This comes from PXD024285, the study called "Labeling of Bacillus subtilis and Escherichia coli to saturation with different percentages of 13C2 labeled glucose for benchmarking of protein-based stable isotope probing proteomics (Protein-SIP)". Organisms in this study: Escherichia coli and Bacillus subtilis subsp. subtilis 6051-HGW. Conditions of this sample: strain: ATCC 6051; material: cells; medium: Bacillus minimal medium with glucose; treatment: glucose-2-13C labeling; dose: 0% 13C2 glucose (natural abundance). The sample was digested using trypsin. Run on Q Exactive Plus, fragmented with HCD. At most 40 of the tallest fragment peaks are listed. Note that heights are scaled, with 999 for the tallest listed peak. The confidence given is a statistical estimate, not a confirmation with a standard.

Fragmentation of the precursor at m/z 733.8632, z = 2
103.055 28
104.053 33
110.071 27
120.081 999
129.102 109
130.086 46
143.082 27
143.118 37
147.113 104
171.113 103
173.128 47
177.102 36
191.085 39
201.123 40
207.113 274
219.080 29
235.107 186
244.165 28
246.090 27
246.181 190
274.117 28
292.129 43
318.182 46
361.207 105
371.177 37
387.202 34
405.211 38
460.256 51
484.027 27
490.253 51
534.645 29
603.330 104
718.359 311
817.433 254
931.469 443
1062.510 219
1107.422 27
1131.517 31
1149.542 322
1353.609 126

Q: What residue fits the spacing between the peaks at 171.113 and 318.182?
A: Peak-to-peak difference 147.069; matches phenylalanine (F), residue mass 147.068.

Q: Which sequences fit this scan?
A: {"LGFSMNVDLEDVK": 0.99}

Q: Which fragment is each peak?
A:
147.113,y1
246.181,y2
361.207,y3
490.253,y4
603.330,y5
718.359,y6
817.433,y7
931.469,y8
1062.510,y9
1149.542,y10
171.113,b2
318.182,b3
405.211,b4
129.102,y1-H2O
130.086,y1-NH3
387.202,b4-H2O
143.118,a2
191.085,int. SM-CO
207.113,int. FS-CO
219.080,int. SM
235.107,int. FS
246.090,int. MN
274.117,int. GFS-H2O
292.129,int. GFS
104.053,M immonium
120.081,F immonium